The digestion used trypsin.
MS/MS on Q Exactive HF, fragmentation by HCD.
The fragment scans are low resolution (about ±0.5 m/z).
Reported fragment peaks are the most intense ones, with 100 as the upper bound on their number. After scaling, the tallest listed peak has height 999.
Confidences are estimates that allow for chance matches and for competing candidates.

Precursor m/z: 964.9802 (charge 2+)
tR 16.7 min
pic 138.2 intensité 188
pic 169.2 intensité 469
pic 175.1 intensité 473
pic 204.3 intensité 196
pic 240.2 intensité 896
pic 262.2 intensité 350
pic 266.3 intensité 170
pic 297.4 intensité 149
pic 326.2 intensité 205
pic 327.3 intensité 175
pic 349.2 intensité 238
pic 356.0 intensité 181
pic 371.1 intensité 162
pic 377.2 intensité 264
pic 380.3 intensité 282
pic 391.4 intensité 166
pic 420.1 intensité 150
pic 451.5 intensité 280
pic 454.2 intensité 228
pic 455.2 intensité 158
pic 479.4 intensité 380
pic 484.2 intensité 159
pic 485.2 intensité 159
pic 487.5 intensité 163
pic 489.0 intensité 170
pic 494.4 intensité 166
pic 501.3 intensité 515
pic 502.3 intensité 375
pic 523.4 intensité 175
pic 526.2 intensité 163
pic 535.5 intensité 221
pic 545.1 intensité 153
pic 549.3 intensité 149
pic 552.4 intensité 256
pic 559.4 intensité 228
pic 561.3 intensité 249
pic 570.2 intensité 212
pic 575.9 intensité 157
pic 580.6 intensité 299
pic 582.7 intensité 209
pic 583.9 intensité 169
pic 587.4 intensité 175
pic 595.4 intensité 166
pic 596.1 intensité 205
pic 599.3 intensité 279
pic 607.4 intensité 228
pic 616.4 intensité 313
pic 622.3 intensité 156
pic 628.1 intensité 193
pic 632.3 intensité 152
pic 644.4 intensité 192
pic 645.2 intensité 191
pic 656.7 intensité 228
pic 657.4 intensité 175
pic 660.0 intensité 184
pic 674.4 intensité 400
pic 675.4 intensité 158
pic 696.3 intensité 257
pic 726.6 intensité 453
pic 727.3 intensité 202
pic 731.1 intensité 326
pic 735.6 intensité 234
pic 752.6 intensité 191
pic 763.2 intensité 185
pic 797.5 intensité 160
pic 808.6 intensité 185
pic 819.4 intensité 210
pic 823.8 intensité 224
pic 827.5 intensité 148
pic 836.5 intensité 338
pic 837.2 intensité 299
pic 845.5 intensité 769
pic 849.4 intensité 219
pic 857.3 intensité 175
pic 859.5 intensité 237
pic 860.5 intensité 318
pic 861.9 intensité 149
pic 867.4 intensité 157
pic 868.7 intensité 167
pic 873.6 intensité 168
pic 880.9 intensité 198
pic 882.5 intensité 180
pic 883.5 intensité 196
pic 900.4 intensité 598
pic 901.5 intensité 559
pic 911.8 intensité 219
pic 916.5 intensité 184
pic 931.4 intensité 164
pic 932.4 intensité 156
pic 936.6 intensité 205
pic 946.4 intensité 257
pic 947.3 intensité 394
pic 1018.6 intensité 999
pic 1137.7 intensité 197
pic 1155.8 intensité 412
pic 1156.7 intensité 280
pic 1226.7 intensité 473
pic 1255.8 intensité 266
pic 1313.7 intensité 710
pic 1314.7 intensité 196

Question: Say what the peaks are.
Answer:
175.1: y1 +R
262.2: y2 +S
587.4: y5 +PVE
674.4: y6 +S
860.5: y8 +SV
931.4: y9 +A
1018.6: y10 +S
1155.8: y11 +H
1226.7: y12 +A
1313.7: y13 +S
845.5: y17^2+
916.5: y19^2+ +AA
169.2: b2 +PA
240.2: b3 +A
479.4: b6 +PAA
616.4: b7 +H
1255.8: b14
380.3: a5
657.4: y6-NH3 or y13^2+
675.4: y6 isotope
1314.7: y13 isotope

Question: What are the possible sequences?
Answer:
* PAAPAAHSAHSASVSPVESR [0.99]

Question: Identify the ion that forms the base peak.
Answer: mz=1018.6; ion=y10; description=the last 10 residues (SASVSPVESR), charge 1+

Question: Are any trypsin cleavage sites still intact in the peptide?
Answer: None were missed.

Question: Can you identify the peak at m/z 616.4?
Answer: The identity of the m/z 616.4 peak is b7: the first 7 residues (PAAPAAH), charge 1+.